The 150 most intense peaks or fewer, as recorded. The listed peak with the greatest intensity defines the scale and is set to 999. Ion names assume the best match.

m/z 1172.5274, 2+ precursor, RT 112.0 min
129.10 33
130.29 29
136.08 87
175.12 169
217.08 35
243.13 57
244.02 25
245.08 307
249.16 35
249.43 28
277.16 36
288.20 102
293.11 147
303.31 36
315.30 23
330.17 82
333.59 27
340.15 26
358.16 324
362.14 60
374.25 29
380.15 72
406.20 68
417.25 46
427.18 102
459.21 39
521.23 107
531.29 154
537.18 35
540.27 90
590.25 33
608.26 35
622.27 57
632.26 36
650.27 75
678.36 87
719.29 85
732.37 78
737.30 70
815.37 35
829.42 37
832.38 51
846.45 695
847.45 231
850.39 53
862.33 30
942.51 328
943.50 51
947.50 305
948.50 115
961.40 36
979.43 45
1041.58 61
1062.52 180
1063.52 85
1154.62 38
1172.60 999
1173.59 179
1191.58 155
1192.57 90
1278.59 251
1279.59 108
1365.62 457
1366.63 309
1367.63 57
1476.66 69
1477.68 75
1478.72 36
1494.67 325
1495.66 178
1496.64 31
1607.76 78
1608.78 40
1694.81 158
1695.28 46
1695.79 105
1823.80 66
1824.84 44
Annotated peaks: y1 = 175.12, y2 = 288.20, y3 = 417.25, y4 = 531.29, y5 = 678.36, y7 = 846.45, y8 = 947.50, y9 = 1062.52, y10 = 1191.58, y11 = 1278.59, y12 = 1365.62, y13 = 1494.67, y14 = 1607.76, y15 = 1694.81, y16 = 1823.80, b2 = 245.08, b3 = 358.16, b4 = 521.23, b5 = 650.27, b6 = 737.30, b7 = 850.39, b8 = 979.43, y6-NH3 = 732.37, y7-NH3 = 829.42, y13-H2O = 1476.66, b3-H2O = 340.15, b5-H2O = 632.26, b6-H2O = 719.29, b7-H2O = 832.38, b8-H2O = 961.40, a2 = 217.08, a3 = 330.17, a5 = 622.27, internal EI = 243.13, internal IY-CO = 249.16, internal IY = 277.16, internal YE = 293.11, internal YES-H2O = 362.14, internal YES = 380.15, internal EIY = 406.20, internal ESLE = 459.21, immonium Y = 136.08, y7 isotope = 847.45, y8 isotope = 948.50, y9 isotope = 1063.52, y10 isotope = 1192.57, y11 isotope = 1279.59, y12 isotope = 1366.63, y12 2nd isotope = 1367.63, y13 isotope = 1495.66
ID: DEIYESLESSEDTPAFNEIR
Probability correct: 0.99
Monoisotopic mass: 2343.0390 Da | Mass error: +0.5 ppm | Cleavages seen: 17 of 19 | Neutral mass: 2343.040 Da | Stretches of unproven order: D1-E2, P14-A15

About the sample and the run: Proteins were cut into peptides with trypsin. How were the ions fragmented? By HCD.